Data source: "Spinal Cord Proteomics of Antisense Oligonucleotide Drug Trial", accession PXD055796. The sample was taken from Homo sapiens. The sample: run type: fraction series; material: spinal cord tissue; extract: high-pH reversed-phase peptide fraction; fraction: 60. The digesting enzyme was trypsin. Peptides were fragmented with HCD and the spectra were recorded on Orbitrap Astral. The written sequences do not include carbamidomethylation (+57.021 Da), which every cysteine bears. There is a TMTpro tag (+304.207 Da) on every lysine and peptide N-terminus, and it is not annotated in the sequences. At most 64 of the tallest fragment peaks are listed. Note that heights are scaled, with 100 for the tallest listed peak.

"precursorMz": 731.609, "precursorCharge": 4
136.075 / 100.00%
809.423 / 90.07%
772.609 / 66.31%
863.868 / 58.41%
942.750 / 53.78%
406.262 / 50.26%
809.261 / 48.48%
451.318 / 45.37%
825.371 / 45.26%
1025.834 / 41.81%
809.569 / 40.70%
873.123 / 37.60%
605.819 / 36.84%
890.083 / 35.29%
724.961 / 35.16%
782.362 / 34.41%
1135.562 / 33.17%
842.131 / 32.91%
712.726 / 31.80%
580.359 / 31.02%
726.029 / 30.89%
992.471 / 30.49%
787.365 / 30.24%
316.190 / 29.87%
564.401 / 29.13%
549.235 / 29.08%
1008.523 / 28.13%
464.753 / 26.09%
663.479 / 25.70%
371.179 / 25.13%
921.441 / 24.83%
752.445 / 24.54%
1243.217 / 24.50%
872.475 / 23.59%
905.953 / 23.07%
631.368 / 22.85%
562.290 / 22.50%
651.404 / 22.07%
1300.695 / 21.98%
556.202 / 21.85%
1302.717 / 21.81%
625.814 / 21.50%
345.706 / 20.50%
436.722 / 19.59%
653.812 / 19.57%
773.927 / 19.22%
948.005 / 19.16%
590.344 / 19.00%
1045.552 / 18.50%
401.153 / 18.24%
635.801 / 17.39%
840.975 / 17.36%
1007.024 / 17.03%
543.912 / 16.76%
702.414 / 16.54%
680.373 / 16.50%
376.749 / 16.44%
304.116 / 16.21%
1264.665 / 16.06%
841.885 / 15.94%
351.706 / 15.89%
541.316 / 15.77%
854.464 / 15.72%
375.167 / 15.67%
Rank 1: TPQASTYSYETSDLCYTAEK (highly likely)
Chemical formula: C115[13C]14H197N25[15N]4O45S
Calculated mass: 2922.4090 Da
Share of listed intensity explained: 18%
Cleavages seen: 7 of 19
Protein match: Microtubule-associated protein 1B (MAP1B, P46821)
Measured neutral mass: 2922.407 Da
Residues whose order the peaks leave open: P2-Q3, S5-Y16
What each peak is:
136.08: Y immonium
406.26: b1
451.32: y1
580.36: y2
631.37: b3
651.40: y3
702.41: b4
752.45: y4
872.48: b6-H2O